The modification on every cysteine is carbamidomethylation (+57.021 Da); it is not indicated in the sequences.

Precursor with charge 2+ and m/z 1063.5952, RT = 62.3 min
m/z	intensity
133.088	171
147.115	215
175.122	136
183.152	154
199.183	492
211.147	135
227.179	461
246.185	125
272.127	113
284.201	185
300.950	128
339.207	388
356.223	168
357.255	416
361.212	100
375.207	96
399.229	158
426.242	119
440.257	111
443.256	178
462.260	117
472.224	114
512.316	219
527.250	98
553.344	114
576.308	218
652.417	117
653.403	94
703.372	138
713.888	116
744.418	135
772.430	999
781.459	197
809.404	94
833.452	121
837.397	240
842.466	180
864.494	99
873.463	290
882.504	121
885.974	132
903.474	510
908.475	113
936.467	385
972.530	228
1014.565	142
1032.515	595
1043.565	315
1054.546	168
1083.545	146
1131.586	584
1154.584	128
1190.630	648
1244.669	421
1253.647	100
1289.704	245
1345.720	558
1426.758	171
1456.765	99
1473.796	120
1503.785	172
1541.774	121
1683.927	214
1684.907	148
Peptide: IIESPLQTLVEMPVNTDVK
Confidence: strong, 90%
Modifications: none | Molecular formula: C94H160N22O31S | Explained intensity: 56% | Bond coverage: 14 of 18 | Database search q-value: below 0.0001
Fragment assignments:
147.115 → y1+
183.152 → int. PL-CO
199.183 → a2+
211.147 → int. PL
227.179 → b2+
246.185 → y2+
339.207 → int. PLQ
356.223 → b3+
361.212 → y3+
426.242 → int. SPLQ
440.257 → int. PLQT
443.256 → b4+
462.260 → y4+
527.250 → int. PVNTD
553.344 → int. PLQTL
576.308 → y5+
772.430 → y7+
781.459 → b7+
833.452 → y15-H2O++
842.466 → y15++
864.494 → b8-H2O+
882.504 → b8+
885.974 → y16++
903.474 → y8+
1032.515 → y9+
1131.586 → y10+
1244.669 → y11+
1345.720 → y12+
1456.765 → y13-NH3+
1683.927 → y15+
Probably mixed in: IGWDLDHVFAVENALAAER, charge 2, m/z 1063.55; its peaks: y1+ 175.122, b4+ 472.224, b7+ 837.397, b8+ 936.467, y9+ 972.530, y10+ 1043.565, b9+ 1083.545, b10+ 1154.584, y11+ 1190.630, b11+ 1253.647, y12+ 1289.704, y13+ 1426.758

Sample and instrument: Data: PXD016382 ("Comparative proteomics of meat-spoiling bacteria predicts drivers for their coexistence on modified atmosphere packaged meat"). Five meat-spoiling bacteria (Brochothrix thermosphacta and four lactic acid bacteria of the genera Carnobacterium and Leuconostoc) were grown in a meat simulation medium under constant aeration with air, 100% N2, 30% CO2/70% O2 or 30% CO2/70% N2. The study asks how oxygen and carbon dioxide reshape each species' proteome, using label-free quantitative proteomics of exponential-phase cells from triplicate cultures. Recorded for this sample: material: bacterial cells; medium: meat simulation medium; time: exponential growth phase. Proteolysis was carried out with trypsin. The instrument was Q Exactive HF-X, and the fragmentation method was HCD.